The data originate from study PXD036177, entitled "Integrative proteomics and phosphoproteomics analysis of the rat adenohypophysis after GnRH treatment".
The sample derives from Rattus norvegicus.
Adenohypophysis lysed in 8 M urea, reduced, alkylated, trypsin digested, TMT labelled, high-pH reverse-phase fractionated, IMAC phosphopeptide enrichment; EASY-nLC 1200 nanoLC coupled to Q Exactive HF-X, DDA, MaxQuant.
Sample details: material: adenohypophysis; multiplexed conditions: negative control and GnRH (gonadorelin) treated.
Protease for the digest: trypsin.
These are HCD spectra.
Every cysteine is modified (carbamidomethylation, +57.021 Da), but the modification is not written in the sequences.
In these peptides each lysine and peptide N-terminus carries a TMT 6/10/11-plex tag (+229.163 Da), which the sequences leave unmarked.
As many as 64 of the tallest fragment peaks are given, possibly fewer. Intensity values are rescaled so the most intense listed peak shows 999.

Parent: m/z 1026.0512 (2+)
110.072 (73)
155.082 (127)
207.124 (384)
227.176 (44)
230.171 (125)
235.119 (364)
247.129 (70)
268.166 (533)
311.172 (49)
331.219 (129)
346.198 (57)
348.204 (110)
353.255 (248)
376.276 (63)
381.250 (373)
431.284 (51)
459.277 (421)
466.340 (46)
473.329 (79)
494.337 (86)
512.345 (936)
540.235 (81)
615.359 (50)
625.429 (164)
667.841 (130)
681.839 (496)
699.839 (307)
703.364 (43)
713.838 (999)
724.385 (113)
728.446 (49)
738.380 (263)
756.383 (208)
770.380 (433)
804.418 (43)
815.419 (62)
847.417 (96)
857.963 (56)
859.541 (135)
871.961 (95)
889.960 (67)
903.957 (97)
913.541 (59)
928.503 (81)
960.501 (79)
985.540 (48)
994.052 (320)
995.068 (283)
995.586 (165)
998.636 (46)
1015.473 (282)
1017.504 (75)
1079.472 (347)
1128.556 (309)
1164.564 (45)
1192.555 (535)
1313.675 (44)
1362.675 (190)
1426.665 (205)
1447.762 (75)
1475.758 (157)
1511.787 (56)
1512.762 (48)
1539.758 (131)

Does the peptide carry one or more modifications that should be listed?
Yes. Mods: oxidation on M4.

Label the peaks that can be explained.
512.35 = y5, 625.43 = y6, 859.54 = y8, 331.22 = b1, 459.28 = b2, 703.36 = b4, 804.42 = b5, 1079.47 = b7, 1192.56 = b8, 1426.67 = b10, 713.84 = b10++, 1539.76 = b11, 770.38 = b11++, 847.42 = b13++, 903.96 = b14++, 960.50 = b15++, 227.18 = y2-H2O, 1015.47 = b7-CH4SO, 1128.56 = b8-CH4SO, 1362.68 = b10-CH4SO, 1475.76 = b11-CH4SO, 431.28 = a2, 1164.56 = a8, 994.05 = prec-CH4SO++, 155.08 = internal PG, 207.12 = internal PH-CO, 235.12 = internal PH, 268.17 = internal LPG, 348.20 = internal LPH, 381.25 = internal LPGL, 615.36 = internal PHLPGL, 110.07 = immonium H, 230.17 = cleaved tag

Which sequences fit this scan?
TQPM(+15.99)TCDLPHLPGLLL (95%)